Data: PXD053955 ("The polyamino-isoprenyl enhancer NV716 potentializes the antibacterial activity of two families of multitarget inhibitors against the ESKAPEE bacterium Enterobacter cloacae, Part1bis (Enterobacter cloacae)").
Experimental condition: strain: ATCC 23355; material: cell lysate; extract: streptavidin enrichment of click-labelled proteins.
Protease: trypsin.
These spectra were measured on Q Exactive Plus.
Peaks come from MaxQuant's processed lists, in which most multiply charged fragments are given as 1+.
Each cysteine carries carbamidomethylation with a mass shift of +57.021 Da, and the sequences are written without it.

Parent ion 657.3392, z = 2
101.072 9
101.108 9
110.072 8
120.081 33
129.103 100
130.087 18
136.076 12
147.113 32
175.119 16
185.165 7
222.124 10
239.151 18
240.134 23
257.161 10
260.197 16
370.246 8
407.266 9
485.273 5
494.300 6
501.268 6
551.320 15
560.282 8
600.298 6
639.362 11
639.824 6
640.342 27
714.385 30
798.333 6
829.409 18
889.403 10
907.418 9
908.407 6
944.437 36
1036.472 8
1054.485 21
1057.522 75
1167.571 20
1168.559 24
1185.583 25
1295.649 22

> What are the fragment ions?
ion	m/z
imm(Q)	101.07
a1	101.11
imm(F)	120.08
y1-H2O	129.10
y1-NH3	130.09
imm(Y)	136.08
y1	147.11
b2-H2O	239.15
b2-NH3	240.13
b2	257.16
y2	260.20
b3	370.25
y3	407.27
b4	485.27
y4	494.30
y5	551.32
b5	600.30
y6	714.39
y7	829.41
b8-H2O	889.40
b8	907.42
y8	944.44
b9-H2O	1036.47
b9	1054.49
y9	1057.52
b10	1167.57
y10-NH3	1168.56
y10	1185.58

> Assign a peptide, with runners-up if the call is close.
KQIDDYGSFIK
Assignment confidence: almost certain, 99%

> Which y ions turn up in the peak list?
y1, y2, y3, y4, y5, y6, y7, y8, y9 and y10.

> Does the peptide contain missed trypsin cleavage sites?
1 missed, following K1.

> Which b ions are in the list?
b2, b3, b4, b5, b8, b9 and b10.